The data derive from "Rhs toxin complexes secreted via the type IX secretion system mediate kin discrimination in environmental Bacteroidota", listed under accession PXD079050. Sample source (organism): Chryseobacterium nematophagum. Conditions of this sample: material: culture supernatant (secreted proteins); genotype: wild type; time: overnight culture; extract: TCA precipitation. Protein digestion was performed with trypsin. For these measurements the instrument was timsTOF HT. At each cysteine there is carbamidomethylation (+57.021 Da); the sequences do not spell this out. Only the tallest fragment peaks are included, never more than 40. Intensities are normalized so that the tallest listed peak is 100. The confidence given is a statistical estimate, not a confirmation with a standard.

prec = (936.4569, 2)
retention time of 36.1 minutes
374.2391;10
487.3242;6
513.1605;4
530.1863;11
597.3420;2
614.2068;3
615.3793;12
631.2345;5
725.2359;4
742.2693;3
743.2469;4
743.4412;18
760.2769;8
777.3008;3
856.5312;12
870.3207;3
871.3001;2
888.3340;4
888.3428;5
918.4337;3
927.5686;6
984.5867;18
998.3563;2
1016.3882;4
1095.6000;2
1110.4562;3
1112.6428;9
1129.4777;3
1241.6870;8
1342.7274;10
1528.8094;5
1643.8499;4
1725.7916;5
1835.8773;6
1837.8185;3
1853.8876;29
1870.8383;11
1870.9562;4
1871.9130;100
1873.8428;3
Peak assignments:
374.2391 y3
487.3242 y4
615.3793 y5
743.4412 y6
856.5312 y7
927.5686 y8
984.5867 y9
1112.6428 y10
1241.6870 y11
1342.7274 y12
530.1863 b5
631.2345 b6
760.2769 b7
888.3340 b8
1016.3882 b10
1129.4777 b11
1725.7916 b16
1095.6000 y10-NH3
513.1605 b5-NH3
614.2068 b6-NH3
742.2693 b7-H2O
743.2469 b7-NH3
870.3207 b8-H2O
871.3001 b8-NH3
1871.9130 prec
Best match: NDN(+0.98)GQTEQGALQQLNIK
Reliability: possible
Competing matches: NDNGQ(+0.98)TEQGALQQLNIK [unlikely]; N(+0.98)DNGQTEQGALQQLNIK [unlikely]
Same sequence; the site is what is uncertain.